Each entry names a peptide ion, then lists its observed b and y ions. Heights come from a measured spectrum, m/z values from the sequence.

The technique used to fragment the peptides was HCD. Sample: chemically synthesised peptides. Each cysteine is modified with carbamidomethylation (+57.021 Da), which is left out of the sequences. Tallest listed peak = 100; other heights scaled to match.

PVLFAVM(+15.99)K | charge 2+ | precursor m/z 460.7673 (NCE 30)
147.113=10 = y1
197.128=100 = b2
294.148=35 = y2
310.213=20 = b3
393.217=16 = y3
457.281=4 = b4
464.254=22 = y4
528.318=9 = b5
611.322=42 = y5
627.386=6 = b6
724.406=93 = y6
823.475=26 = y7

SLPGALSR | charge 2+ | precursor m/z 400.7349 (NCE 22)
175.119=1 = y1
201.123=7 = b2
262.151=1 = y2
298.176=1 = b3
300.677=100 = y6++
357.219=1 = y7++
375.235=1 = y3
446.272=1 = y4
503.294=5 = y5
600.346=29 = y6

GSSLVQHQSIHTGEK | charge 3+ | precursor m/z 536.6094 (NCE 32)
145.061=25 = b2
147.113=15 = y1
232.093=9 = b3
276.155=2 = y2
286.145=8 = y5++
333.177=14 = y3
345.177=7 = b4
386.203=1 = y7++
434.225=30 = y4
450.233=3 = y8++
518.762=70 = y9++
519.272=24 = b10++
571.283=33 = y5
582.791=22 = y10++
587.802=2 = b11++
632.326=100 = y11++
638.326=1 = b12++
684.367=10 = y6
688.868=59 = y12++
709.363=1 = b7
731.358=4 = b14++
732.384=83 = y13++
771.400=31 = y7
775.900=1 = y14++
837.421=1 = b8
899.458=27 = y8
924.453=2 = b9
1036.517=29 = y9
1037.537=11 = b10
1164.576=4 = y10

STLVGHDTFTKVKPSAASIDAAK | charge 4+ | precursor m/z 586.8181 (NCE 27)
147.113=8 = y1
189.087=34 = b2
218.150=3 = y2
289.187=12 = y3
302.171=18 = b3
302.669=1 = y6++
401.239=6 = b4
404.214=5 = y4
429.254=1 = y13+++
462.937=3 = y14+++
465.748=14 = y10++
517.298=5 = y5
529.796=6 = y11++
545.642=14 = y16+++
557.302=7 = b16+++
579.330=4 = y12++
583.984=2 = y17+++
595.320=1 = b6
604.330=14 = y6
629.671=19 = y18+++
648.678=100 = y19+++
675.367=8 = y7
681.701=89 = y20+++
686.029=8 = b20+++
693.901=7 = y14++
709.708=2 = b21+++
710.347=7 = b7
719.395=87 = y21+++
746.404=2 = y8
753.078=6 = y22+++
767.435=1 = y15++
811.394=2 = b8
817.959=2 = y16++
833.436=2 = y9
835.449=1 = b16++
870.968=1 = b17++
875.473=6 = y17++
914.484=2 = b18++
930.489=13 = y10
972.513=3 = y19++
1058.584=1 = y11

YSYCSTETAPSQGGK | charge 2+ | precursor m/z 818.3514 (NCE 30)
147.113=1 = y1
204.134=3 = y2
251.103=15 = b2
261.156=15 = y3
389.214=5 = y4
414.166=7 = b3
476.246=7 = y5
573.299=100 = y6
574.197=8 = b4
611.772=7 = y12++
644.336=33 = y7
661.229=1 = b5
693.304=9 = y13++
745.384=37 = y8
874.427=30 = y9
891.319=1 = b7
975.474=35 = y10
1062.506=61 = y11
1222.537=31 = y12
1385.600=7 = y13
1472.632=1 = y14

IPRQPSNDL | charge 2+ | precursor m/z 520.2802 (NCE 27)
132.102=7 = y1
211.144=4 = b2
247.129=18 = y2
248.156=1 = b4++
296.682=1 = b5++
340.198=2 = b6++
361.172=4 = y3
367.245=4 = b3
397.219=6 = b7++
448.204=1 = y4
454.733=85 = b8++
463.738=100 = y8++
495.304=19 = b4
545.257=15 = y5
592.357=2 = b5
673.315=2 = y6
679.389=10 = b6
793.432=20 = b7
829.416=16 = y7
908.458=20 = b8
926.469=55 = y8

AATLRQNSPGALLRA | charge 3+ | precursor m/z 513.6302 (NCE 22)
143.081=14 = b2
244.129=7 = b3
349.221=100 = y7++
359.240=12 = y3
378.212=4 = b7++
392.737=6 = y8++
421.728=43 = b8++
470.254=4 = b9++
472.324=17 = y4
498.765=4 = b10++
513.788=77 = y10++
534.283=10 = b11++
543.361=13 = y5
591.839=14 = y11++
600.383=36 = y6
648.381=12 = y12++
697.436=74 = y7
698.905=44 = y13++
755.416=6 = b7
784.468=5 = y8
842.448=28 = b8